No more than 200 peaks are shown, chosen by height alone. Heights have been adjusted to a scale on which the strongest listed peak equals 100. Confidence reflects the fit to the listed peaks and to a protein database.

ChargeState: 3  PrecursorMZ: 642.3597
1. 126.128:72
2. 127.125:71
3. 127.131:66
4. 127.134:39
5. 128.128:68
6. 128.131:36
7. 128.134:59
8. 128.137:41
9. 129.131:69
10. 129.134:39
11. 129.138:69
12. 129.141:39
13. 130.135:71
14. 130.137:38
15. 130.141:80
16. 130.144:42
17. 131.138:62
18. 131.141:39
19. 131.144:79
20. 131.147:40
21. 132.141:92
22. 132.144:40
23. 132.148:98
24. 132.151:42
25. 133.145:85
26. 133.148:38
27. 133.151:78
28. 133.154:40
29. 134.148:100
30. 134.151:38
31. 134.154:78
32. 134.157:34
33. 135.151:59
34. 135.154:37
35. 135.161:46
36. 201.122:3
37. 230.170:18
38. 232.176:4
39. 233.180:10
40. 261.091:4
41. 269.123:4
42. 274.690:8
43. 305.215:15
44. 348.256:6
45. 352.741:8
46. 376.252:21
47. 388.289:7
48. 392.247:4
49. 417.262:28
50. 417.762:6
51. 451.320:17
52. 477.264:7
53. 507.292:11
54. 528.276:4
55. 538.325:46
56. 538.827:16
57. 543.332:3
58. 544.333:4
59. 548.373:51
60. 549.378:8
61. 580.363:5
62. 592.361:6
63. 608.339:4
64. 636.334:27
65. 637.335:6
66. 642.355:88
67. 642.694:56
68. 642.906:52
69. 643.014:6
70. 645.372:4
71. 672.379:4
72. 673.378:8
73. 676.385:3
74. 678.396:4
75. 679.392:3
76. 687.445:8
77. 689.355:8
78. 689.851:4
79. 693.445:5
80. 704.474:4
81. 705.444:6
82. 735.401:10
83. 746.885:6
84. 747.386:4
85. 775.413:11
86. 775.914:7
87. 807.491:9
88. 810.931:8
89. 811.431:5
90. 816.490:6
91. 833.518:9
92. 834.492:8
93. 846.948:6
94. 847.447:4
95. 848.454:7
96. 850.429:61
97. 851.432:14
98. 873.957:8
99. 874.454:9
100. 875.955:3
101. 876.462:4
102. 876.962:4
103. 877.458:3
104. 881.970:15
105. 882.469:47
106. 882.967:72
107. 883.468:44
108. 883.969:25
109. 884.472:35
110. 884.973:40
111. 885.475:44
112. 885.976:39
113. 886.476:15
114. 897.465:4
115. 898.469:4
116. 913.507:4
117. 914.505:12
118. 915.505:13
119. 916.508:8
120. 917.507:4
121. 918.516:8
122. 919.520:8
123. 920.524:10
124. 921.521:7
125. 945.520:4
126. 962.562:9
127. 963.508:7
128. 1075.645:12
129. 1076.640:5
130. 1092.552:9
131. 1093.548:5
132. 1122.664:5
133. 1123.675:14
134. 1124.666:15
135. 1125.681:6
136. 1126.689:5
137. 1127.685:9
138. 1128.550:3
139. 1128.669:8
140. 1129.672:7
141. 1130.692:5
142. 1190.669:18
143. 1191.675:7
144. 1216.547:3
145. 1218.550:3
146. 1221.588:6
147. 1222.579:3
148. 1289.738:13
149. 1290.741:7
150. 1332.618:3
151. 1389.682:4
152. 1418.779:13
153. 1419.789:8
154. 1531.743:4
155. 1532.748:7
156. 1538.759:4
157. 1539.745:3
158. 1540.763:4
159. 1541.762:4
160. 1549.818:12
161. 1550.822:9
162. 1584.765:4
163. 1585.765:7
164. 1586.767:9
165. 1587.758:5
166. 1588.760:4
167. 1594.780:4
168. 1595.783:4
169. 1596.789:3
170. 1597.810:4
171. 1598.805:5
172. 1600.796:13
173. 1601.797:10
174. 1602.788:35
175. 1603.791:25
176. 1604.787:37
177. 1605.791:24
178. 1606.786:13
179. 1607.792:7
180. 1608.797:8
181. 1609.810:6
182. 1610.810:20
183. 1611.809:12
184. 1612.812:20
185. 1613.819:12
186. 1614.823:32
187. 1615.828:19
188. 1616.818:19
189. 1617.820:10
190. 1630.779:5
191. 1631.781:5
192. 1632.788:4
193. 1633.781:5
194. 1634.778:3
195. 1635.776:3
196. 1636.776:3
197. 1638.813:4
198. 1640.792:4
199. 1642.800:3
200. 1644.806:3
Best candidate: [TMTpro]-AMEVDIEERPK[TMTpro] (very high)
Mods: a TMTpro tag on the N-terminus and a TMTpro tag on K11 | Elemental formula: C71[13C]14H143N17[15N]4O26S | Calculated monoisotopic mass: 1924.0585 Da | Error: -0.6 ppm | Intensity explained: 69% | Bonds covered: 10 of 10 | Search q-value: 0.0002 | Precursor neutral mass: 1924.057 Da
Ions assigned: 126.13 is reporter ion; 127.13 is reporter ion; 127.13 is reporter ion; 127.13 is reporter ion; 128.13 is reporter ion; 128.13 is reporter ion; 128.13 is reporter ion; 128.14 is reporter ion; 129.13 is reporter ion; 129.13 is reporter ion; 129.14 is reporter ion; 129.14 is reporter ion; 130.14 is reporter ion; 130.14 is reporter ion; 130.14 is reporter ion; 130.14 is reporter ion; 131.14 is reporter ion; 131.14 is reporter ion; 131.14 is reporter ion; 131.15 is reporter ion; 132.14 is reporter ion; 132.14 is reporter ion; 132.15 is reporter ion; 132.15 is reporter ion; 133.15 is reporter ion; 133.15 is reporter ion; 133.15 is reporter ion; 133.15 is reporter ion; 134.15 is reporter ion; 134.15 is reporter ion; 134.15 is reporter ion; 134.16 is reporter ion; 135.15 is reporter ion; 135.15 is reporter ion; 135.16 is reporter ion; 261.09 is int ME; 274.69 is y2++; 305.22 is intact tag; 348.26 is a1; 352.74 is y3++; 376.25 is b1; 417.26 is y4++; 417.76 is y4++ M+1; 451.32 is y1; 507.29 is b2; 528.28 is int IEER; 538.33 is y6++; 538.83 is y6++ M+1; 548.37 is y2; 549.38 is y2 M+1; 608.34 is a3; 636.33 is b3; 637.34 is b3 M+1; 642.36 is parent+++; 642.69 is parent+++ M+1; 645.37 is y8++; 687.45 is y3-NH3; 689.36 is b9++; 689.85 is b9++ M+1; 704.47 is y3; 735.40 is b4; 775.41 is y10++; 775.91 is y10++ M+1; 816.49 is y4-NH3; 833.52 is y4; 850.43 is b5; 851.43 is b5 M+1; 962.56 is y5; 963.51 is b6; 1075.65 is y6; 1076.64 is y6 M+1; 1092.55 is b7; 1093.55 is b7 M+1; 1190.67 is y7; 1191.68 is y7 M+1; 1221.59 is b8; 1289.74 is y8; 1290.74 is y8 M+1; 1418.78 is y9; 1419.79 is y9 M+1; 1549.82 is y10; 1550.82 is y10 M+1

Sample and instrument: Biological source: Homo sapiens. The sample: material: cells. Enzymatic digestion was performed using trypsin. Fragmentation method: HCD.